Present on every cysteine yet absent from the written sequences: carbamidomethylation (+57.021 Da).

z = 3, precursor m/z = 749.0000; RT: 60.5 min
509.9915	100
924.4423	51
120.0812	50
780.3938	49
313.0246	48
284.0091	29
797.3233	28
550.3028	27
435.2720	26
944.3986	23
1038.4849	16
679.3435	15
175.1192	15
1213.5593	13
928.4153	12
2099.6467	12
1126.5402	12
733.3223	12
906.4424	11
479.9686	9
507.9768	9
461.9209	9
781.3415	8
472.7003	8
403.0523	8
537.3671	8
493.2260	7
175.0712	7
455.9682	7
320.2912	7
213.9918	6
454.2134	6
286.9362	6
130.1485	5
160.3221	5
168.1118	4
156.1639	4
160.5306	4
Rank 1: Q[Deamidated]LMHSSNFSSSNGSTEDLFR (prob. 0.55); or QLMHSSN[Deamidated]FSSSNGSTEDLFR (prob. 0.25); or QLMHSSNFSSSN[Deamidated]GSTEDLFR (prob. 0.05)
Positional isomers that this scan does not fully resolve.
Protein: Rab11 family-interacting protein 4 (RAB11FIP4, Q86YS3)
Protein positions: 311-330
Taxon: Homo sapiens
Precursor neutral mass: 2243.978 Da
Explained peaks, assuming the first: y8 at 924.4423, F immonium at 120.0812, y6 at 780.3938, y4 at 550.3028, y3 at 435.2720, y9 at 1038.4849, y5 at 679.3435, y1 at 175.1192, y8-H2O at 906.4424, b4-H2O at 493.2260, int(SS) at 175.0712, y8-NH3^2 at 454.2134

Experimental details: The sample under study is from Homo sapiens. The peptides result from digestion with trypsin. Peptides were fragmented with HCD.